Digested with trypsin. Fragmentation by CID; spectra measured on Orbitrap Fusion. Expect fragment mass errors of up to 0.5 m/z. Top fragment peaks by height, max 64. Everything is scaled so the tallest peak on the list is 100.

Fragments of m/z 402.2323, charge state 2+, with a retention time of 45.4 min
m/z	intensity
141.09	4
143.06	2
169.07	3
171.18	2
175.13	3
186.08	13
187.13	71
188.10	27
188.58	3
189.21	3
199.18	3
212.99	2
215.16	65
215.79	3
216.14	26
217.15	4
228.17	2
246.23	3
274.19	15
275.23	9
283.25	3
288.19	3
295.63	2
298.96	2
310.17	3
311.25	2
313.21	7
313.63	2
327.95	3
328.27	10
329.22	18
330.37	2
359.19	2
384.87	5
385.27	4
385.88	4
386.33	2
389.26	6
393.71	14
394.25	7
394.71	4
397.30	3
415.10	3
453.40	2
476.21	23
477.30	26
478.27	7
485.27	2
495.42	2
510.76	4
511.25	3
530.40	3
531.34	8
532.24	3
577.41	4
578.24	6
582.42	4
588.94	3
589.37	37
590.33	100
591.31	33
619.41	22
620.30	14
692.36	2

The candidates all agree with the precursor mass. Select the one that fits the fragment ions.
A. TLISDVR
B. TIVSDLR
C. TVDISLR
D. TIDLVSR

Option A. How many b and y ions does each candidate match? 10 for A, 5 for B, 2 for C and 5 for D.

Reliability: almost certain, 98%
Assigned peaks: 175.13 (y1); 187.13 (a2); 215.16 (b2); 274.19 (y2); 310.17 (b3-H2O); 328.27 (b3); 389.26 (y3); 397.30 (b4-H2O); 476.21 (y4); 530.40 (b5); 589.37 (y5)